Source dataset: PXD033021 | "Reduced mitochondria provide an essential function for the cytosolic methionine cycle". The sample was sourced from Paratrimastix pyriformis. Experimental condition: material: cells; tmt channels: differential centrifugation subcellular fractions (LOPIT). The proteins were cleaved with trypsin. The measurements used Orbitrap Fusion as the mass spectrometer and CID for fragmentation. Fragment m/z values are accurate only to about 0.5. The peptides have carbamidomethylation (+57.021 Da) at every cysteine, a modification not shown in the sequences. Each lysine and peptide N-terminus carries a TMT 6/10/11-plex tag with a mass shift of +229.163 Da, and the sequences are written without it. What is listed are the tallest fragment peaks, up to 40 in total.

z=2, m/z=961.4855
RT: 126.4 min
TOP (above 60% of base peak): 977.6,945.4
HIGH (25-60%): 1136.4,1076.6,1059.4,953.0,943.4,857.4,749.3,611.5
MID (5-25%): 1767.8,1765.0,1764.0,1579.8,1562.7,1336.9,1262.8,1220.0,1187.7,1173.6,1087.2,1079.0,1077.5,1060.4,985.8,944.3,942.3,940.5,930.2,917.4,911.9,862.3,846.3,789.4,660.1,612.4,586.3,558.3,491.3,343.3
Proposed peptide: LNEYLDVWGNEQGR (99%)
PTMs: only the fixed ones; Elemental formula: C82[13C]4H129N22[15N]O27; Monoisotopic mass: 1920.9533 Da; Error: +1.6 ppm; Intensity explained: 48%; Cleavages seen: 8 of 13; Protein's organism: Paratrimastix pyriformis; Observed mass: 1920.956 Da; Stretches of unproven order: N2-E3, G9-E11, Q12-R14
Peak labels: y6 at 660.1; y7 at 846.3; y8 at 945.4; y10 at 1173.6; y13 at 1579.8; b1 at 343.3; b3 at 586.3; b4 at 749.3; b5 at 862.3; b6 at 977.6; b7 at 1076.6; b8 at 1262.8; b11 at 1562.7; b7-17 at 1059.4; a3 at 558.3; b7 iso1 at 1077.5